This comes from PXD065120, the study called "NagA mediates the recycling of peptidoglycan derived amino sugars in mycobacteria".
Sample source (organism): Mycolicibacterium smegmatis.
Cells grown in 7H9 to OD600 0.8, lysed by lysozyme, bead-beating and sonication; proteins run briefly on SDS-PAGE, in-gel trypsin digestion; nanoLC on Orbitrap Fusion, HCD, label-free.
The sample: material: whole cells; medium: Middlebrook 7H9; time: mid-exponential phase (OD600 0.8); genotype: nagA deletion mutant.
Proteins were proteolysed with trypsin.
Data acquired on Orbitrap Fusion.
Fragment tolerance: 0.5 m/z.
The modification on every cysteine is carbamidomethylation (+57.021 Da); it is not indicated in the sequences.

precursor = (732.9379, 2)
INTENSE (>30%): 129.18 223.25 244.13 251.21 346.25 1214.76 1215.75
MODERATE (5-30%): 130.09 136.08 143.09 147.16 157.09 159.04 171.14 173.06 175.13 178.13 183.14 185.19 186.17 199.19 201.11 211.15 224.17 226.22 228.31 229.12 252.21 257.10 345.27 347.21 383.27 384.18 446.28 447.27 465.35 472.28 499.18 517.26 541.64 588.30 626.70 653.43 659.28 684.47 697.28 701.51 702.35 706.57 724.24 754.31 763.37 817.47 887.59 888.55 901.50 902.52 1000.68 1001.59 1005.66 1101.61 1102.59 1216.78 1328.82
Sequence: HILTLWQTALIR [0.99]
Modifications: none
Calculated monoisotopic mass: 1463.8613 Da
Error: -0.0 ppm
Bonds covered: 7 of 11
Precursor neutral mass: 1463.861 Da
Stretches of unproven order: H1-I2, Q7-T8, A9-I11
Matched peaks: 175.13 is y1+, 472.28 is y4+, 701.51 is y6+, 887.59 is y7+, 1000.68 is y8+, 1101.61 is y9+, 1214.76 is y10+, 251.21 is b2+, 465.35 is b4+, 157.09 is y1-H2O+, 383.27 is y3-H2O+, 684.47 is y6-NH3+, 346.25 is b3-H2O+, 223.25 is a2+, 724.24 is p-H2O++, 159.04 is imm(W), 888.55 is y7+ 13C, 1102.59 is y9+ 13C